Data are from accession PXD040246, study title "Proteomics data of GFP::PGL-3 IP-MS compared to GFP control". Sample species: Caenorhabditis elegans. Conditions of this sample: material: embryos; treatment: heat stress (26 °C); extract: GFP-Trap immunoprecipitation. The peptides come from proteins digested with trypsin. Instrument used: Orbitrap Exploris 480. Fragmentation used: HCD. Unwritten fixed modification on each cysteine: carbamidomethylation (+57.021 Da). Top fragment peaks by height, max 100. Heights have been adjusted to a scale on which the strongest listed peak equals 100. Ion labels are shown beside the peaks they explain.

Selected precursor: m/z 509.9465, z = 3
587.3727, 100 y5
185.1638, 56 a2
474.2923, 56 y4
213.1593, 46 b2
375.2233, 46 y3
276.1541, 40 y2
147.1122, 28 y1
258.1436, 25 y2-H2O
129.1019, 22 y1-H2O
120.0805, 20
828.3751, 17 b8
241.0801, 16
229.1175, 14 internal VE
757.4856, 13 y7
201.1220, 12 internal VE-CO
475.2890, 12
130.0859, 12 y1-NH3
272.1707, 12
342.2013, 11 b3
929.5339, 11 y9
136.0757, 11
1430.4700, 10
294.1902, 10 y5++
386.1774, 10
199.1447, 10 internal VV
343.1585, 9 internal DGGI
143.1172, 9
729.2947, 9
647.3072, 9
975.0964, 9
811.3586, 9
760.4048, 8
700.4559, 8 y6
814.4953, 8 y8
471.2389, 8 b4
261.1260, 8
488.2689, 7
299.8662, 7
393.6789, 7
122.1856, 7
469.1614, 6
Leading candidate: LVEEQDGGILVVEK, 99%
Modified residues: none
Chemical formula: C67H114N16O24
Calculated monoisotopic mass: 1526.8192 Da
Precursor mass error: -1.0 ppm
Bond coverage: 12 of 13
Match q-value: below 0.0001
Protein: Ubiquitin carboxyl-terminal hydrolase 7 (math-33, Q7JKC3)
Protein positions: 773-786
Species: Caenorhabditis elegans
Neutral mass: 1526.818 Da
Order taken from the database: L1-V2